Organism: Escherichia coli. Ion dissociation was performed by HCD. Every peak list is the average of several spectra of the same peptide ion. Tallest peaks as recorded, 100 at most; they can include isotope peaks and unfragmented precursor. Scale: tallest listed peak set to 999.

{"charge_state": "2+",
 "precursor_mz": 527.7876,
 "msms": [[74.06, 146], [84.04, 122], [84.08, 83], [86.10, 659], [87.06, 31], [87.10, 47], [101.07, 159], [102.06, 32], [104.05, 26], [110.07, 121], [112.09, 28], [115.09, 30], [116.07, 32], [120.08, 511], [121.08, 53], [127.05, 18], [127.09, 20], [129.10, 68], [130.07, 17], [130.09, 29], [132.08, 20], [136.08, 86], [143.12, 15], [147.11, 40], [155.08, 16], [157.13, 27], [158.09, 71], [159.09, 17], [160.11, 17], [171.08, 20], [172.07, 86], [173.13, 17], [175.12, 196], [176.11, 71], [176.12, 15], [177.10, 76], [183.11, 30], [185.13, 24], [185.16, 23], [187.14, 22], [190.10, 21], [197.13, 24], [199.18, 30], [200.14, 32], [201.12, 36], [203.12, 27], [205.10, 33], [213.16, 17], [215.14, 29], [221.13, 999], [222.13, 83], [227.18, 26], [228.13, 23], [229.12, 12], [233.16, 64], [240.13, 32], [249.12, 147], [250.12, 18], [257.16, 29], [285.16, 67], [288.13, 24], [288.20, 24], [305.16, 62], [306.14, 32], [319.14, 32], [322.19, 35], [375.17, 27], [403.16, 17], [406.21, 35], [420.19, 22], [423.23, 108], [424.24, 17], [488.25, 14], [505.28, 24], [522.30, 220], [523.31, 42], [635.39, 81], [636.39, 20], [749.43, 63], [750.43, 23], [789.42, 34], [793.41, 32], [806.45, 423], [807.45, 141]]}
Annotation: 74.06 a1, 86.10 imm. L/I, 87.06 imm. N, 87.10 imm. L/I iso1, 112.09 imm. R-17, 120.08 imm. F, 121.08 imm. F iso1, 158.09 y1-17, 172.07 internal-GN, 173.13 internal-VT-28, 175.12 y1, 176.12 y1 iso1, 177.10 internal-FG-28, 183.11 internal-VT-18, 185.16 internal-IV-28, 200.14 internal-NI-28, 201.12 internal-VT, 205.10 internal-FG, 213.16 internal-IV, 221.13 a2, 222.13 a2 iso1, 228.13 internal-NI, 249.12 b2, 250.12 b2 iso1, 285.16 internal-GNI, 288.13 b3-18, 305.16 y2-17, 306.14 b3, 319.14 internal-FGN, 322.19 y2, 403.16 b4-17, 406.21 y3-17, 420.19 b4, 423.23 y3, 424.24 y3 iso1, 505.28 y4-17, 522.30 y4, 523.31 y4 iso1, 635.39 y5, 636.39 y5 iso1, 749.43 y6, 750.43 y6 iso1, 789.42 y7-17, 806.45 y7, 807.45 y7 iso1
Interpretation: TFGNIVTFR (99%)
Calculated monoisotopic mass: 1053.5607 Da
Cleavages seen: 7 of 8